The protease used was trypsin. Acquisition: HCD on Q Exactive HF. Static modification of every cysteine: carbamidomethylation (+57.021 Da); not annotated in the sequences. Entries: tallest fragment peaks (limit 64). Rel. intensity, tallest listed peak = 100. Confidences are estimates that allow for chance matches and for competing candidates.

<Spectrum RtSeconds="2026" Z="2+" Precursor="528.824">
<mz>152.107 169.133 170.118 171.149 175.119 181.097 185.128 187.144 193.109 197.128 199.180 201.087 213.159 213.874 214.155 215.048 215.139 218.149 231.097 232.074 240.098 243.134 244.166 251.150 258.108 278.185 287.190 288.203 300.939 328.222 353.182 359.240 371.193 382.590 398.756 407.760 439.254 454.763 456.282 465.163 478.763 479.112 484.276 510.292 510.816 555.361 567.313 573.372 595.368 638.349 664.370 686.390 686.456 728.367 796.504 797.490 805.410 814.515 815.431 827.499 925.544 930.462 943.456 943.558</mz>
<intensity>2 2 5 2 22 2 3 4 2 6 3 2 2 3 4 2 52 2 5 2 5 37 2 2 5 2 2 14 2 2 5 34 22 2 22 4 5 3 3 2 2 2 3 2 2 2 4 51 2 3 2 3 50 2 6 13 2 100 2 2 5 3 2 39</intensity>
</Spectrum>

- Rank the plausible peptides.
  1. IEQIK(hib)ALR, 90%

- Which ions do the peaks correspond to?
  y1 175.119; AL internal 185.128; a2 215.139; EQ-H2O internal 240.098; b2 243.134; EQ internal 258.108; y4 2+ 287.190; y2 288.203; IK(hib) internal 328.222; b3-H2O 353.182; y3 359.240; b3 371.193; y6 2+ 407.760; a4 456.282; b4 484.276; y4-H2O 555.361; y4 573.372; y5 686.456; y6-NH3 797.490; y6 814.515; y7-H2O 925.544; y7 943.558

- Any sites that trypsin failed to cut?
  No missed cleavages.

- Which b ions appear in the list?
  b2, b3 and b4.

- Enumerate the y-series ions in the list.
  y1, y2, y3, y4, y5, y6 and y7.